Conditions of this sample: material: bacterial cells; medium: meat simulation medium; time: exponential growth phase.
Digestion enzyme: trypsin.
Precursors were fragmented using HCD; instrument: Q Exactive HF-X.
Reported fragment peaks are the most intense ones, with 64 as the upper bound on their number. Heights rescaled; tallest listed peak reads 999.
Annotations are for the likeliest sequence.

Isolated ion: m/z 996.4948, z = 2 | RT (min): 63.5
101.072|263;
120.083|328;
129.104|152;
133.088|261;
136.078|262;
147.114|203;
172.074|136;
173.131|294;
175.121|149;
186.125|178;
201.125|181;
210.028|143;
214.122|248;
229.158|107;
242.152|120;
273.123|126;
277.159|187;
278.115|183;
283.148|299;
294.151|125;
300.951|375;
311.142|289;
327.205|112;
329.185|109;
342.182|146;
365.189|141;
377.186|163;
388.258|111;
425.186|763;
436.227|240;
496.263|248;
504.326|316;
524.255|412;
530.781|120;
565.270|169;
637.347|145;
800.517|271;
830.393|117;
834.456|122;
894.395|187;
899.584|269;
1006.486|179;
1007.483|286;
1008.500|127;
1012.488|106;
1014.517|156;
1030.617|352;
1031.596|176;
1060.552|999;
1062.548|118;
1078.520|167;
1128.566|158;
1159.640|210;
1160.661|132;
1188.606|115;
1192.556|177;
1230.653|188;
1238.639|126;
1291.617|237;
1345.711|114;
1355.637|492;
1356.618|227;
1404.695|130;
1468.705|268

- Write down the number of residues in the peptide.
  Number of residues: 17.

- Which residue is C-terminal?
  That is lysine (K).

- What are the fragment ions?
  y1 +K	147.114
y2 +M(+15.99)	294.151
y3 +A	365.189
y4 +A	436.227
y5 +E	565.270
y8 +DDV	894.395
y9 +I	1007.483
y10 +A	1078.520
y11 +N	1192.556
y12 +Y	1355.637
y13 +I	1468.705
b2 +FY	311.142
b3 +N	425.186
b4 +V	524.255
b5 +I	637.347
y1-H2O	129.104
y8-CH4SO	830.393
y10-CH4SO	1014.517
y11-CH4SO	1128.566
a2	283.148
a4	496.263
int. NVI	327.205
int. YNV	377.186
immonium F	120.083
immonium Y	136.078

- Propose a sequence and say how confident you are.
  * FYNVIYNAIDDVEAAM(+15.99)K - good, 90%

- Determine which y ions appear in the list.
  y1, y2, y3, y4, y5, y8, y9, y10, y11, y12 and y13.

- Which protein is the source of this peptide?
  Translation initiation factor IF-2 (infB, A0AB35FX10, Leuconostoc gelidum), residues 715 to 731 (other genes whose proteins hold it: 1).

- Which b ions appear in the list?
  b2, b3, b4 and b5.